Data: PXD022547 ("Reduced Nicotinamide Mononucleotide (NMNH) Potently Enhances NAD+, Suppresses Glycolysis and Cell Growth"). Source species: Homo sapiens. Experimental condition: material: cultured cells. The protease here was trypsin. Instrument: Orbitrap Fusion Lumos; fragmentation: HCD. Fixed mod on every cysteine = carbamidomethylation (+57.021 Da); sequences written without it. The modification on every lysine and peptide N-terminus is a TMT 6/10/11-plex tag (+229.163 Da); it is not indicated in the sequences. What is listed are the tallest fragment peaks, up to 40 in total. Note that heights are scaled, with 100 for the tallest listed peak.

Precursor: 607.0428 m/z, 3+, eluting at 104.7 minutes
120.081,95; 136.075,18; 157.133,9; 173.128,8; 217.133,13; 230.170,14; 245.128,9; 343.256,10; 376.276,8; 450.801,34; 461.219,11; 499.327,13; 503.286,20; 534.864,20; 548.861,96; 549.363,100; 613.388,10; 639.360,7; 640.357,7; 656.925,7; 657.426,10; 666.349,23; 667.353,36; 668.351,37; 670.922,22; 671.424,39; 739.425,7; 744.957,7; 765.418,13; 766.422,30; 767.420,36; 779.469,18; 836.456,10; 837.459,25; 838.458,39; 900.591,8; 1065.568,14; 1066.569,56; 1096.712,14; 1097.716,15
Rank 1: EKLAPVPFFSLL
Probability correct: 0.40
Measured neutral mass: 1818.107 Da
Assignments:
120.081,95 = imm F; 136.075,18 = unknown; 157.133,9 = unknown; 173.128,8 = unknown; 217.133,13 = unknown; 230.170,14 = whole tag; 245.128,9 = unknown; 343.256,10 = unknown; 376.276,8 = unknown; 450.801,34 = b4++; 461.219,11 = unknown; 499.327,13 = b5++; 503.286,20 = unknown; 534.864,20 = unknown; 548.861,96 = b6++; 549.363,100 = b6++ isotope; 613.388,10 = unknown; 639.360,7 = unknown; 640.357,7 = unknown; 656.925,7 = unknown; 657.426,10 = unknown; 666.349,23 = unknown; 667.353,36 = unknown; 668.351,37 = unknown; 670.922,22 = b8++; 671.424,39 = unknown; 739.425,7 = unknown; 744.957,7 = unknown; 765.418,13 = unknown; 766.422,30 = unknown; 767.420,36 = unknown; 779.469,18 = unknown; 836.456,10 = unknown; 837.459,25 = unknown; 838.458,39 = unknown; 900.591,8 = b4; 1065.568,14 = unknown; 1066.569,56 = unknown; 1096.712,14 = b6; 1097.716,15 = b6 isotope